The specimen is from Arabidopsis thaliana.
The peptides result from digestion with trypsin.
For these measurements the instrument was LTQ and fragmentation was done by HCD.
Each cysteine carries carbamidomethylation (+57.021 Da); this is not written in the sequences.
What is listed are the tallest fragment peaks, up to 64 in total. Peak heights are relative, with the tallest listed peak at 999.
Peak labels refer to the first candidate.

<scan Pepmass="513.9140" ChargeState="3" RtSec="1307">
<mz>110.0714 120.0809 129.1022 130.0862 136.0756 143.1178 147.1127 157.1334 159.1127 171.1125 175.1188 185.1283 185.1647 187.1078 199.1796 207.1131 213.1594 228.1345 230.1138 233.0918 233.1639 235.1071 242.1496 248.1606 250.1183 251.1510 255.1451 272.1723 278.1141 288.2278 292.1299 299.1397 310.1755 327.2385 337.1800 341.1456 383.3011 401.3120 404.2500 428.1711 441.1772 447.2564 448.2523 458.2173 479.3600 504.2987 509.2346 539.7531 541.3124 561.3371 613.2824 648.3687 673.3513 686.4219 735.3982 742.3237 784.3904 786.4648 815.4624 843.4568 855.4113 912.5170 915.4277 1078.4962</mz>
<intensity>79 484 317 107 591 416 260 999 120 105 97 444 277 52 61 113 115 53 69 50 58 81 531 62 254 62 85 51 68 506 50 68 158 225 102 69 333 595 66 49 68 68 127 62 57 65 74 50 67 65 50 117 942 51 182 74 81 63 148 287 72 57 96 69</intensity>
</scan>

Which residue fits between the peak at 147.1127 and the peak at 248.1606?
Spacing 101.0479 -> threonine (T), residue mass 101.0477.

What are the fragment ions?
110.0714 → imm H
129.1022 → y1-H2O
130.0862 → y1-NH3
136.0756 → imm Y
147.1127 → y1
157.1334 → a2
185.1283 → b2
248.1606 → y2
404.2500 → y4
441.1772 → int(NYY)
458.2173 → y8++
539.7531 → y9++
541.3124 → y5
784.3904 → y7
915.4277 → y8
1078.4962 → y9

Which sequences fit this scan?
ALNYYMNEHGVTK
Chance of being right: 99%

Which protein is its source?
Alpha-barbatene synthase (BS, Q4KSH9), residues 471 to 483; number of other genes with the same peptide: 2.

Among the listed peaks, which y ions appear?
y1, y2, y4, y5, y7, y8 and y9.

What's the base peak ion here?
The identity of the m/z 157.1334 peak is a2: the first 2 residues (AL), charge 1+, minus CO.

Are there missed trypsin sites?
No site was missed.